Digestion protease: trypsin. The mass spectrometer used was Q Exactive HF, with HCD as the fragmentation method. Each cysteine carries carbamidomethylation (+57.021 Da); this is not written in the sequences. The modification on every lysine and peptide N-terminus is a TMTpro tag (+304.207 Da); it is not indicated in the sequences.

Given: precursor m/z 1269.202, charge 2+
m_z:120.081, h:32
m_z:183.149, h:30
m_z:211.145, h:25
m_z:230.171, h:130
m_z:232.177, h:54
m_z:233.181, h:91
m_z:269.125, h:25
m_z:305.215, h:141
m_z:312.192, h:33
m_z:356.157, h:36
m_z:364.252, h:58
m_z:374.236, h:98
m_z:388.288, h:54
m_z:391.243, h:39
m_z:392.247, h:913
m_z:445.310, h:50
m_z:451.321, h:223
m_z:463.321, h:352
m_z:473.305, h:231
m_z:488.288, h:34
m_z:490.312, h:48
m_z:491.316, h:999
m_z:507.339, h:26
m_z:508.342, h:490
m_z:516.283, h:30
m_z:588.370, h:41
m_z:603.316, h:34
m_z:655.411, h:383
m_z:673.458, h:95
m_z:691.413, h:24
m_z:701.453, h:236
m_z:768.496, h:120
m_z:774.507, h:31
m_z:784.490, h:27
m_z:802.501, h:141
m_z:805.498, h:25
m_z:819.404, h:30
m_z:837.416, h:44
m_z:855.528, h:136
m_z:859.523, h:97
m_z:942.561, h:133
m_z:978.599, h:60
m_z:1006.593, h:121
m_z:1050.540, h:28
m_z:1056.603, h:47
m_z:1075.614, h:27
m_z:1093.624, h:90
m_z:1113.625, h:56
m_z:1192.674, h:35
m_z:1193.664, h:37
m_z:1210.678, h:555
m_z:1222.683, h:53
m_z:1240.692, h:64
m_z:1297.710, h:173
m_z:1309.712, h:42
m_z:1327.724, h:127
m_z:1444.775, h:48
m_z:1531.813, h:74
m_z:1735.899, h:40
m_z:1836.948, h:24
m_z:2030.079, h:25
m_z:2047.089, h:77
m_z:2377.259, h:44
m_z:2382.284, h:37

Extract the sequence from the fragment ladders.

The precursor has m/z 1269.202 and charge 2+, which gives a neutral mass of 2536.389 Da.

y series, read from the C-terminus, starting from water plus a proton (19.018):
y1 451.321: +432.303 = K(+304.21)
y2 508.342: +57.021 = G
y3 655.411: +147.069 = F
y4 768.496: +113.085 = L/I
y5 855.528: +87.032 = S
y6 942.561: +87.033 = S
y7 1056.603: +114.042 = N
y8 1113.625: +57.022 = G
y9 1210.678: +97.053 = P
y10 1297.710: +87.032 = S
y11 1444.775: +147.065 = F
y12 1531.813: +87.038 = S
y14 1735.899: +204.086 = a gap, perhaps F + G
y15 1836.948: +101.049 = T
y17 2047.089: +210.141 = a gap, perhaps L/I + P
Going from the last y ion to the whole peptide (MH+): 490.31 = a gap, perhaps S + V, after taking off the terminal +304.21

b ladder from the N-terminus, baseline proton = 1.007:
b1 392.247: +391.240 = S with the terminal +304.21
b2 491.316: +99.069 = V
b3 588.370: +97.054 = P
b4 701.453: +113.083 = L/I
b5 802.501: +101.048 = T
b6 859.523: +57.022 = G
b7 1006.593: +147.070 = F
b8 1093.624: +87.031 = S
b9 1240.692: +147.068 = F
b10 1327.724: +87.032 = S

The spectrum matches SVPLTGFSFSPGNSSLFGK, whose calculated mass is 2536.382 Da. The masses do not tell L from I, so that choice is not read from the ladders.

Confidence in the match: 99%
Interpreted peaks:
ion	m/z
immonium F	120.081
internal-PL-CO	183.149
internal-PL	211.145
internal-PGN	269.125
intact tag	305.215
internal-PLT	312.192
internal-SPGN	356.157
a1	364.252
b1	392.247
y1	451.321
a2	463.321
b2-H2O	473.305
b2	491.316
y2	508.342
internal-PLTGF	516.283
b3	588.370
internal-PLTGFS	603.316
y3	655.411
a4	673.458
b4	701.453
y4	768.496
a5	774.507
b5-H2O	784.490
b5	802.501
y5	855.528
b6	859.523
y6	942.561
a7	978.599
b7	1006.593
y7	1056.603
b8-H2O	1075.614
b8	1093.624
y8	1113.625
y9-H2O	1192.674
y9	1210.678
b9-H2O	1222.683
b9	1240.692
y10	1297.710
b10-H2O	1309.712
b10	1327.724
y11	1444.775
y12	1531.813
y14	1735.899
y15	1836.948
y17	2047.089